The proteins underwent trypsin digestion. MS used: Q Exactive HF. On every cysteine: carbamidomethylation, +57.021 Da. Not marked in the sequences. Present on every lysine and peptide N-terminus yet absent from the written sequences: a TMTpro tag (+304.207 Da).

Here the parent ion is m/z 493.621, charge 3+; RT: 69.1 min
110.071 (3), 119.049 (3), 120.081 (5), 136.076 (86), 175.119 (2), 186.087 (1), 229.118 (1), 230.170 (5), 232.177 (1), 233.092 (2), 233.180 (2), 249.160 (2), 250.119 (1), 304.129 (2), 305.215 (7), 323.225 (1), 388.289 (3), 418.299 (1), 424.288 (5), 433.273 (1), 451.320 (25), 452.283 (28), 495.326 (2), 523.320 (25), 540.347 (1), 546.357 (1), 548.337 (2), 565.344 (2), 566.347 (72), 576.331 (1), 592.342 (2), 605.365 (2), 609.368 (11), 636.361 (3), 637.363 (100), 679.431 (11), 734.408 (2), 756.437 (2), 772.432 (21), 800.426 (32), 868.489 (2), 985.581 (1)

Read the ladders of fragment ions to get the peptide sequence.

The precursor appears at m/z 493.621 with charge 3+; its neutral mass is 1477.841 Da.

y series, read from the C-terminus, starting from water plus a proton (19.018):
y1 451.320: +432.302 = K(+304.21)
y2 566.347: +115.027 = D
y3 679.431: +113.084 = L/I
Step from the last y ion to MH+: 799.42 = a gap of unknown composition

b series, N-terminal end first, starting from the mass of a proton (1.007):
b1 452.283: +451.276 = F with the terminal +304.21
b2 523.320: +71.037 = A
b3 637.363: +114.043 = N
b4 800.426: +163.063 = Y
MH+ less water exceeds the last b ion by 660.41, corresponding to a gap of unknown composition

The matching peptide is FANYIDK; 1477.843 Da is its calculated mass. The mass differences alone cannot distinguish L from I.

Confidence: 0.99
Assignments:
637.363	b3
136.076	immonium Y
566.347	y2
800.426	b4
452.283	b1
451.320	y1
523.320	b2
772.432	a4
609.368	a3
679.431	y3
305.215	intact tag
120.081	immonium F
424.288	a1
548.337	y2-H2O
495.326	a2
186.087	AN internal
229.118	ID internal